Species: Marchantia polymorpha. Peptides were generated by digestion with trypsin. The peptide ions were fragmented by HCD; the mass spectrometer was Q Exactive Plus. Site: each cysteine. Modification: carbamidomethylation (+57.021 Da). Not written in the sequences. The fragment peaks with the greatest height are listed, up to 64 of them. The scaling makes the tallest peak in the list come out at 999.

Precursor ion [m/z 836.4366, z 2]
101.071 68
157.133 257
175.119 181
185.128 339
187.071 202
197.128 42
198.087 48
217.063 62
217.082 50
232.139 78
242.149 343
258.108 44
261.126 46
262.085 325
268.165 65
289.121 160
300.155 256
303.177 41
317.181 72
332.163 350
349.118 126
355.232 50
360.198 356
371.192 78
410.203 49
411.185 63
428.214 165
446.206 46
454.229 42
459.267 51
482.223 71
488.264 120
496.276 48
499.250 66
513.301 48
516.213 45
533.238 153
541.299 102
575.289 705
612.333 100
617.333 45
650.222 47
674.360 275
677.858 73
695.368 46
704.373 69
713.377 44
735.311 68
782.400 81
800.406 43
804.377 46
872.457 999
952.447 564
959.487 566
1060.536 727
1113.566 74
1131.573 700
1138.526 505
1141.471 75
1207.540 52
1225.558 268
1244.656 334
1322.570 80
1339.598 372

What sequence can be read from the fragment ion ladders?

Neutral mass 1670.859 Da (precursor m/z 836.4366, 2+).

y series, reading in from the C-terminus, initial value water plus a proton (19.018):
y1 175.119: +156.101 = R
y2 232.139: +57.020 = G
y3 360.198: +128.059 = Q
y4 459.267: +99.069 = V
y6 617.333: +158.066 = possibly A + S, or G + T
y7 704.373: +87.040 = S
y9 872.457: +168.084 = possibly A + P
y10 959.487: +87.030 = S
y11 1060.536: +101.049 = T
y12 1131.573: +71.037 = A
y13 1244.656: +113.083 = L/I
Last y ion to whole peptide (MH+): 427.21 = a stretch of undetermined residues

b ladder from the N-terminus, baseline proton = 1.007:
b? 187.071: +186.064 = possibly W, or A + D, or E + G
b? 300.155: +113.084 = L/I
b? 428.214: +128.059 = Q
b? 541.299: +113.085 = L/I
b? 612.333: +71.034 = A
b? 713.377: +101.044 = T
b? 800.406: +87.029 = S

From these steps alone: <186.064>LQLATS<168.084>S<158.066>VQGR. Leu and Ile weigh the same, so both are written L.

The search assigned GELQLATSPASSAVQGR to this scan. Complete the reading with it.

The gap of 186.064 is GE, calculated 186.064.
The gap of 168.084 is PA, calculated 168.090.
The gap of 158.066 is SA, calculated 158.069.
Its calculated mass is 1670.859 Da, and the precursor gives 1670.859.

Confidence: firm, 99%
Explained peaks: 101.071 immonium Q; 157.133 int. LA-CO; 175.119 y1; 185.128 int. LA; 187.071 b2; 232.139 y2; 242.149 int. LQ; 300.155 b3; 355.232 int. LQL; 360.198 y3; 371.192 int. ELQ; 410.203 b4-H2O; 411.185 b4-NH3; 428.214 b4; 459.267 y4; 513.301 a5; 541.299 b5; 612.333 b6; 617.333 y6; 677.858 y14-H2O++; 695.368 b7-H2O; 704.373 y7; 713.377 b7; 782.400 b8-H2O; 800.406 b8; 872.457 y9; 959.487 y10; 1060.536 y11; 1113.566 y12-H2O; 1131.573 y12; 1244.656 y13